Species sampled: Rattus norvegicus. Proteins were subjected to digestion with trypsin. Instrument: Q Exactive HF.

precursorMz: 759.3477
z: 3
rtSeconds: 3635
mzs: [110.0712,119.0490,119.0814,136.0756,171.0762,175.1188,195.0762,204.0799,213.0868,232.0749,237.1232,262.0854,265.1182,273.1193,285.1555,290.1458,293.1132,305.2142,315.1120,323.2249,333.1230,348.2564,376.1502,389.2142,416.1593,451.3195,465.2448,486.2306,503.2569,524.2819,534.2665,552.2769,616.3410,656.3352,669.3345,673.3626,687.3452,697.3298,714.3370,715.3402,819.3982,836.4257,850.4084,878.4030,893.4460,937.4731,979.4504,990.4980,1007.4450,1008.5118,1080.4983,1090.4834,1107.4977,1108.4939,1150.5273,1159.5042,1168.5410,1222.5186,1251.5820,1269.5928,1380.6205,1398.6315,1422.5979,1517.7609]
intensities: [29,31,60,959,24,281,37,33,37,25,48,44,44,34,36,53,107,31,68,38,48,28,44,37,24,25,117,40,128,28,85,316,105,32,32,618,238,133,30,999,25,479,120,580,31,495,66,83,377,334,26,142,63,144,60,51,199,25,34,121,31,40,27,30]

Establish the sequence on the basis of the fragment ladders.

The neutral mass is 2275.021 Da for the 3+ precursor at m/z 759.3477.

For the y series, read from the C-terminus and start from water plus a proton (19.018):
y1 175.1188: +156.1010 = R
y2 290.1458: +115.0270 = D
y3 389.2142: +99.0684 = V
y4 503.2569: +114.0427 = N
y5 616.3410: +113.0841 = L/I
y6 673.3626: +57.0216 = G
y7 836.4257: +163.0631 = Y
y8 937.4731: +101.0474 = T
y9 1008.5118: +71.0387 = A
y10 1168.5410: +160.0292 = C(+57.02)
y11 1269.5928: +101.0518 = T
y12 1398.6315: +129.0387 = E
Interval from the last y ion to the full peptide (MH+): 877.40 = a gap (residues unknown)

Start at 1.007 (a proton) and follow the b series from the N-terminus:
b1 465.2448: +464.2375 = C(+57.02) with the terminal +304.21
b2 552.2769: +87.0321 = S
b3 715.3402: +163.0633 = Y
b4 878.4030: +163.0628 = Y
b5 1007.4450: +129.0420 = E
b6 1108.4939: +101.0489 = T

Matched peptide: [TMTpro]-C[Carbamidomethyl]SYYETC[Carbamidomethyl]ATYGLNVDR. Calculated mass: 2275.021 Da. Caveat: nothing in these steps tells L from I.

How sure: confident
Fragment ions: 715.3402 [b3], 136.0756 [Y immonium], 673.3626 [y6], 878.4030 [b4], 937.4731 [y8], 836.4257 [y7], 1007.4450 [b5], 1008.5118 [y9], 552.2769 [b2], 175.1188 [y1], 687.3452 [a3], 1168.5410 [y10], 1108.4939 [b6], 1090.4834 [b6-18], 697.3298 [b3-18], 503.2569 [y4], 1269.5928 [y11], 850.4084 [a4], 465.2448 [b1], 293.1132 [internal-YE], 616.3410 [y5], 534.2665 [b2-18], 990.4980 [y9-18], 315.1120 [internal-TC[Carbamidomethyl]A-18], 979.4504 [a5], 1150.5273 [y10-18], 290.1458 [y2], 237.1232 [internal-TY-28], 333.1230 [internal-TC[Carbamidomethyl]A], 262.0854 [internal-TC[Carbamidomethyl]], 265.1182 [internal-TY], 486.2306 [y4-17], 1398.6315 [y12], 389.2142 [y3], 285.1555 [internal-GLN], 273.1193 [y2-17], 1251.5820 [y11-18], 204.0799 [internal-C[Carbamidomethyl]A-28], 656.3352 [y6-17], 305.2142 [cleaved tag], 1380.6205 [y12-18], 524.2819 [a2], 1422.5979 [b9-18], 1080.4983 [a6], 232.0749 [internal-C[Carbamidomethyl]A], 819.3982 [y7-17]